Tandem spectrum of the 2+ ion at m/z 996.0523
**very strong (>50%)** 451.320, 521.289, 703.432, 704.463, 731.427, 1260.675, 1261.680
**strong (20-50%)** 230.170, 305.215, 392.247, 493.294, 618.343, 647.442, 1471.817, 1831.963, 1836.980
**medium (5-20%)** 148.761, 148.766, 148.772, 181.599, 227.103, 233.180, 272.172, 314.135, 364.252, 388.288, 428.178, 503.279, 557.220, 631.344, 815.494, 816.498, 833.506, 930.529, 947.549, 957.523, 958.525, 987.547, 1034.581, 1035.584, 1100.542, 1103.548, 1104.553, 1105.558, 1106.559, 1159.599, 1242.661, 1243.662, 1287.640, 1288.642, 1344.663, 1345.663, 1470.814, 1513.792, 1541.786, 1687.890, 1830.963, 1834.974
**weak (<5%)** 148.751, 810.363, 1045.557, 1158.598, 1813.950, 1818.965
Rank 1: [+304.2071]-SEPIPESNEGPVK[+304.2071] [99%]
Mods: a TMTpro tag on the N-terminus and a TMTpro tag on K13
Elemental formula: C75[13C]14H145N17[15N]4O29
Monoisotopic mass: 1990.0868 Da
Explained intensity: 63%
Bonds covered: 10 of 12
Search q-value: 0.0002
Source protein: Protein disulfide-isomerase A3 (Pdia3, P27773)
Precursor neutral mass: 1990.090 Da
Peak annotations:
  731.427 b4
  521.289 b2
  451.320 y1
  1260.675 y9
  703.432 a4
  704.463 y4
  392.247 b1
  618.343 b3
  647.442 y3
  493.294 a2
  305.215 tag ion
  1035.584 y7 M+1
  1034.581 y7
  833.506 y5
  557.220 internal PESNE
  947.549 y6
  987.547 parent-NH3^2+
  957.523 b6
  364.252 a1
  227.103 internal EP
  1287.640 b9
  503.279 b2-H2O
  1470.814 y11
  1242.661 y9-H2O
  428.178 internal PESN
  1344.663 b10
  815.494 y5-H2O
  930.529 y6-NH3
  314.135 internal PES
  1158.598 b8

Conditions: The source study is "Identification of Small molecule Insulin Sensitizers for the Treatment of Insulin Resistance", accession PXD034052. The sample under study is from Mus musculus. The digest was prepared with trypsin. MS/MS on Orbitrap Eclipse, fragmentation by HCD.